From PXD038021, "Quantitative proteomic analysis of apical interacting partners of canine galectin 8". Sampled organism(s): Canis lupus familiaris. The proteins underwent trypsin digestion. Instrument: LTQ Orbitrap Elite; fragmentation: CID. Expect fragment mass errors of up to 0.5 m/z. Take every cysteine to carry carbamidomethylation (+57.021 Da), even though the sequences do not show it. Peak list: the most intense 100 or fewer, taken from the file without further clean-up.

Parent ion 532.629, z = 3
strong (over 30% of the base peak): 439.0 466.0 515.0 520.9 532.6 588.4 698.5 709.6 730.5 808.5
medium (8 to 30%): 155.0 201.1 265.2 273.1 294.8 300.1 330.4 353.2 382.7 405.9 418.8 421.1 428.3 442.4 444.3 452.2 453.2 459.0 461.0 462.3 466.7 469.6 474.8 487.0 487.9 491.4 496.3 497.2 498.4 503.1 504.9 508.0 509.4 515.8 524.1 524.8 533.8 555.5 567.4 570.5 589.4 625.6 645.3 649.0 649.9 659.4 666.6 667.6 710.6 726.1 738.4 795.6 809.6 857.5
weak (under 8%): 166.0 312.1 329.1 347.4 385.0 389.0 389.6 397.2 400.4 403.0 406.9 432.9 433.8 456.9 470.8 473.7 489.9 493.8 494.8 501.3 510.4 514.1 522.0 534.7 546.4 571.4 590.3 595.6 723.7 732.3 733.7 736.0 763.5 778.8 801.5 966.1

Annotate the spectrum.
{"347.4": "y3 +AEK", "491.4": "y5 +GS", "588.4": "y6 +P", "294.8": "y6²⁺", "659.4": "y7 +A", "730.5": "y8 +A", "801.5": "y9 +A", "520.9": "y12²⁺ +PAA", "649.0": "y14²⁺ +KK", "698.5": "y15²⁺ +V", "466.0": "y15³⁺", "201.1": "b2 +AE", "300.1": "b3 +V", "428.3": "b4 +K", "795.6": "b8", "469.6": "b10²⁺ +AA", "504.9": "b11²⁺ +A", "625.6": "b14²⁺ +PGS", "589.4": "y6 isotope"}

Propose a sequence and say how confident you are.
AEVKKPAAAAAPGSAEK (prob. 99%)

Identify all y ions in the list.
y3, y5, y6, y7, y8, y9, y12, y14 and y15.

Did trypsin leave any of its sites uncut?
missed=1; after K4.

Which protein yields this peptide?
Serpin H1 (SERPINH1, A0A8C0SYC6), residues 85 to 101.

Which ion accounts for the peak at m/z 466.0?
At m/z 466.0: y15³⁺, corresponding to the last 15 residues (VKKPAAAAAPGSAEK), charge 3+.